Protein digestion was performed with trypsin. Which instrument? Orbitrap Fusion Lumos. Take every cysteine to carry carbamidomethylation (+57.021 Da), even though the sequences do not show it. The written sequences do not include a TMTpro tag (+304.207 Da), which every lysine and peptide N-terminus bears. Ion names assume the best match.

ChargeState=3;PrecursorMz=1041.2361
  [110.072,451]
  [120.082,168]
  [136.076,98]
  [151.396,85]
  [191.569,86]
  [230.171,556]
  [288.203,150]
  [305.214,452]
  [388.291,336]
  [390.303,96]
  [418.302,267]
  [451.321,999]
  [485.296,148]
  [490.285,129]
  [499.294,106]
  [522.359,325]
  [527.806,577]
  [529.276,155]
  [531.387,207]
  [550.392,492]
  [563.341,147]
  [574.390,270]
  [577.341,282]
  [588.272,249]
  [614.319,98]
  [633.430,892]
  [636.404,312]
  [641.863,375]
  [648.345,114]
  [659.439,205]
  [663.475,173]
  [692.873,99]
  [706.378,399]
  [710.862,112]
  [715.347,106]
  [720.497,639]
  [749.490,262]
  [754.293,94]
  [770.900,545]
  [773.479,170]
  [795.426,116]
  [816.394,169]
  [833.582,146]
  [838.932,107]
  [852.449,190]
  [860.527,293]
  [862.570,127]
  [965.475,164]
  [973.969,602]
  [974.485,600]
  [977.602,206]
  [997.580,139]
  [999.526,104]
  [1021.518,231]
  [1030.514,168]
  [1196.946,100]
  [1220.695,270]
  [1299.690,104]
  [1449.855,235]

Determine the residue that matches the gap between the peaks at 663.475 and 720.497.
Delta = 57.022; match: glycine (G) (residue mass 57.021).

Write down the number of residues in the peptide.
23 residues in total.

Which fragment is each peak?
451.321 = y1+ +K, 550.392 = y2+ +V, 663.475 = y3+ +L, 720.497 = y4+ +G, 833.582 = y5+ +L, 418.302 = b1+ +I, 531.387 = b2+ +L, 659.439 = b3+ +Q, 773.479 = b4+ +N, 860.527 = b5+ +S, 997.580 = b6+ +H, 499.294 = b6++, 527.806 = b7++ +G, 577.341 = b8++ +V, 641.863 = b9++ +E, 706.378 = b10++ +E, 770.900 = b11++ +E, 852.449 = b12++ +Y, 973.969 = b14++ +QD, 1030.514 = b15++ +L, 490.285 = b6-H2O++, 965.475 = b14-NH3++, 1021.518 = b15-H2O++, 390.303 = a1+, 110.072 = immonium H, 136.076 = immonium Y, 305.214 = intact tag

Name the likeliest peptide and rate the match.
ILQNSHGVEEEYQDLASALGLVK (confidence 0.90)

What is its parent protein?
Rho guanine nucleotide exchange factor 2 (Arhgef2, Q60875), residues 402 to 424.

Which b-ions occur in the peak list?
b1, b2, b3, b4, b5, b6, b7, b8, b9, b10, b11, b12, b14 and b15.

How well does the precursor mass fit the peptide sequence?
Theory gives m/z 1041.2390; the error is then -2.8 ppm.

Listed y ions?
y1, y2, y3, y4 and y5.